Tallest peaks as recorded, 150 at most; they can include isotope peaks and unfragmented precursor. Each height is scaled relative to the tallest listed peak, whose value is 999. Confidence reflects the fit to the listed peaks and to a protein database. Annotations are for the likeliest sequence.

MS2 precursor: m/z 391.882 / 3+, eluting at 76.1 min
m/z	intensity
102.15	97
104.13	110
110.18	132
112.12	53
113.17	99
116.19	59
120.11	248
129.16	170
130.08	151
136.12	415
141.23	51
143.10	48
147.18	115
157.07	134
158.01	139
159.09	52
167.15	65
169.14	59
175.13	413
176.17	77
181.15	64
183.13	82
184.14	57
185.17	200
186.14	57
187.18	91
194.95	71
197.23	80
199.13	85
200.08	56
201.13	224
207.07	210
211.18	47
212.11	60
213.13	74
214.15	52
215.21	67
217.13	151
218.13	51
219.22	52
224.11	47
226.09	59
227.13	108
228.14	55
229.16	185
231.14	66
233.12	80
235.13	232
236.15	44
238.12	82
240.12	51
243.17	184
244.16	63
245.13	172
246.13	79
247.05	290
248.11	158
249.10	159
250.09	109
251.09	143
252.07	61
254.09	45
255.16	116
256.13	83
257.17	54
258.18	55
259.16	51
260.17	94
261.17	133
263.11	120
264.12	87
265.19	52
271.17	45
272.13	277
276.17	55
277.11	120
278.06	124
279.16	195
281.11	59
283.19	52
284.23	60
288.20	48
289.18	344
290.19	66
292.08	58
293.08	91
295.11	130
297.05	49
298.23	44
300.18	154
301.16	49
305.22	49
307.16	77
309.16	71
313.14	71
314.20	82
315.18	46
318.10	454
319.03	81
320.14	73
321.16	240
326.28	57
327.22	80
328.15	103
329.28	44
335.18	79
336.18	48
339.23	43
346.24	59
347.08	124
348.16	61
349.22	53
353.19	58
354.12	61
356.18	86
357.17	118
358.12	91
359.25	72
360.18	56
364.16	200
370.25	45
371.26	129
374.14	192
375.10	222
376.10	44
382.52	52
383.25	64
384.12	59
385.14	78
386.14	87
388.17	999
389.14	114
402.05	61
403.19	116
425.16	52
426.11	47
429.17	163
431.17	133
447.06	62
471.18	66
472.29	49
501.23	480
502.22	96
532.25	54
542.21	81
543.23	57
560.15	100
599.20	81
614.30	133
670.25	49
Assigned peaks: 175.13 y1 +R, 289.18 y2 +N, 388.17 y3 +V, 501.23 y4 +L, 614.30 y5 +L, 247.05 b2 +MD, 318.10 b3 +A, 431.17 b4 +L, 560.15 b5 +E, 157.07 y1-H2O, 389.14 y3 isotope, 502.22 y4 isotope
Possible sequences: {"MDALELLVNR": 0.99}
Share of listed intensity explained: 22%; Order not shown by the fragments: M1-D2

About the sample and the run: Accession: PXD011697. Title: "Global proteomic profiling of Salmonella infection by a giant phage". The sample originates from Salmonella phage SPN3US. Recorded for this sample: material: cells; medium: M9CA medium with glucose. Proteolytic enzyme: trypsin. These spectra were measured on Orbitrap Fusion Lumos. Fragment m/z values are accurate only to about 0.5.